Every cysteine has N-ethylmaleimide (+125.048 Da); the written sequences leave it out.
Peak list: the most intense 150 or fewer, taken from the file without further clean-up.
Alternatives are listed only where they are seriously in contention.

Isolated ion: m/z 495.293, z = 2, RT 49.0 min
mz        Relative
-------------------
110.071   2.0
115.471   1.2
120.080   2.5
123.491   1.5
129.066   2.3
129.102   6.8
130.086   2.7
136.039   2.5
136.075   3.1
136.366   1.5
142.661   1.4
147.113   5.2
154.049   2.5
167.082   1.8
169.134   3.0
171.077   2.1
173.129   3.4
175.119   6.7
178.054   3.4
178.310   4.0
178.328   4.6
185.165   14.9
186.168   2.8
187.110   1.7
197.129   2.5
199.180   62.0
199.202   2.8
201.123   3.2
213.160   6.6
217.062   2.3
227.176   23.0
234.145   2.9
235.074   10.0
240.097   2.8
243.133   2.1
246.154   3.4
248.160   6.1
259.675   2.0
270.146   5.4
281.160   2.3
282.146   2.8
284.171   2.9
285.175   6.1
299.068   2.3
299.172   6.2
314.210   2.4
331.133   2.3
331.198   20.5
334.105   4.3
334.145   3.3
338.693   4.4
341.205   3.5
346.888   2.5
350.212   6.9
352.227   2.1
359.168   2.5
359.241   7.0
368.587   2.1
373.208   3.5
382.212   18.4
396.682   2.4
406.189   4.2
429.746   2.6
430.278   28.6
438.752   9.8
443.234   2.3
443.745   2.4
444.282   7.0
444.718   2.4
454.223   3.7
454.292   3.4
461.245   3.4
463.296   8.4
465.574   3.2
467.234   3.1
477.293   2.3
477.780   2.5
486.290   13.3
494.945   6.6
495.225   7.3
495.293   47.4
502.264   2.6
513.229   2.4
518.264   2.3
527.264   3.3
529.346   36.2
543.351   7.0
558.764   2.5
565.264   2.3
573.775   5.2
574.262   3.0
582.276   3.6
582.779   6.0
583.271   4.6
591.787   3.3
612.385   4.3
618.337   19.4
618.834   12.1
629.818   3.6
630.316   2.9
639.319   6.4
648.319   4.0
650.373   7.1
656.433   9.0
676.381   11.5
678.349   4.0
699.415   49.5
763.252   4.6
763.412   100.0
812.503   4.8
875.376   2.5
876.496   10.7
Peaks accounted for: {"175.119": "y1 +R", "246.154": "y2 +A", "359.241": "y3 +L", "430.278": "y4 +A", "529.346": "y5 +V", "676.381": "y6 +M(+15.99)", "338.693": "y6^2", "763.412": "y7 +S", "382.212": "y7^2", "876.496": "y8 +L", "438.752": "y8^2", "227.176": "b2 +LL", "314.210": "b3 +S", "461.245": "b4 +M(+15.99)", "612.385": "y6-64", "699.415": "y7-64", "350.212": "y7-64^2", "373.208": "y7-18^2", "812.503": "y8-64", "429.746": "y8-18^2", "443.234": "b4-18", "199.180": "a2", "463.296": "parent-64^2", "486.290": "parent-18^2", "495.293": "parent^2", "173.129": "internal-LS-28", "201.123": "internal-LS", "217.062": "internal-SM(+15.99)-18", "235.074": "internal-SM(+15.99)", "334.145": "internal-SM(+15.99)V"}
Putative peptide: LLSM(+15.99)VALAR 99%
PTMs: oxidation on M4
Elemental formula: C43H80N12O12S
Calculated mass: 988.5739 Da
Intensity explained: 59%
Bonds covered: 8 of 8
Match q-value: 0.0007

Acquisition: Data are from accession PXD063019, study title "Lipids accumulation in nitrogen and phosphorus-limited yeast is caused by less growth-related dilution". Species in the dataset: Yarrowia lipolytica and Rhodotorula toruloides. Conditions of this sample: strain: IFO0880; material: cells; method: label-free data-dependent acquisition, Orbitrap Fusion Lumos. The peptides come from proteins digested with trypsin. Method used for fragmentation: HCD.